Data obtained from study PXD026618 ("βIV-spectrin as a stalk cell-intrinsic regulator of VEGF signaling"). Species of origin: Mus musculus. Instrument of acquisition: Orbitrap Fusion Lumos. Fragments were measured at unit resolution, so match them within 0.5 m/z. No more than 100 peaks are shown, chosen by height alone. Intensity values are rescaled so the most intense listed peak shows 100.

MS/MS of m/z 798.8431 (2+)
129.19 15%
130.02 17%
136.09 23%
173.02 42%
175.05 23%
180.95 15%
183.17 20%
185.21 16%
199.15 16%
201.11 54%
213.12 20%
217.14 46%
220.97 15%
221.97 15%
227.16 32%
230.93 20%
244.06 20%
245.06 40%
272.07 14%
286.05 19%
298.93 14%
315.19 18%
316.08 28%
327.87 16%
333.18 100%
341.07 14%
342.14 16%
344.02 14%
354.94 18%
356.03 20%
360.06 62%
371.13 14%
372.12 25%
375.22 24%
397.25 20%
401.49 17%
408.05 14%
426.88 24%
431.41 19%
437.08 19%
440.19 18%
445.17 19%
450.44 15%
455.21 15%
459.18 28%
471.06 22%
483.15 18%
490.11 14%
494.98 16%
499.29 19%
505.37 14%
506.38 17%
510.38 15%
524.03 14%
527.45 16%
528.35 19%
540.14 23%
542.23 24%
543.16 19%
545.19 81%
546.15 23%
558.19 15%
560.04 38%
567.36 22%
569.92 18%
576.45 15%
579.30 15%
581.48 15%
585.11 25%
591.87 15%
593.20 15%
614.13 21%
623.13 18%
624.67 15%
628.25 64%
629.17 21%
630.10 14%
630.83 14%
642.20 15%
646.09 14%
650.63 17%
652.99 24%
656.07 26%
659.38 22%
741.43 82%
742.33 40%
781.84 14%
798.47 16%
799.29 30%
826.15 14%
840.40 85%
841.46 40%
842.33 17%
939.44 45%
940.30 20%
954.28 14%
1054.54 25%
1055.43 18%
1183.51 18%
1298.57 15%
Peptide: AEDEDVVLT[+79.9663]PDGTR [near certain]
Modified residues: phosphorylation on T9
Formula: C62H102N17O30P
Theoretical neutral mass: 1595.6716 Da
Mass error: +0.0 ppm
Bonds covered: 7 of 13
Protein's organism: Mus musculus
Measured neutral mass: 1595.672 Da
Assigned peaks: 173.02: a2; 175.05: y1; 201.11: b2; 315.19: y3-H2O; 316.08: b3; 333.18: y3; 445.17: b4; 542.23: b5-H2O; 545.19: y5; 546.15: y5 M+1; 560.04: b5; 628.25: y6-H3PO4; 629.17: y6-H3PO4 M+1; 741.43: y7-H3PO4; 742.33: y7-H3PO4 M+1; 840.40: y8-H3PO4; 841.46: y8-H3PO4 M+1; 939.44: y9-H3PO4; 940.30: y9-H3PO4 M+1; 1054.54: y10-H3PO4; 1055.43: y10-H3PO4 M+1; 1183.51: y11-H3PO4; 1298.57: y12-H3PO4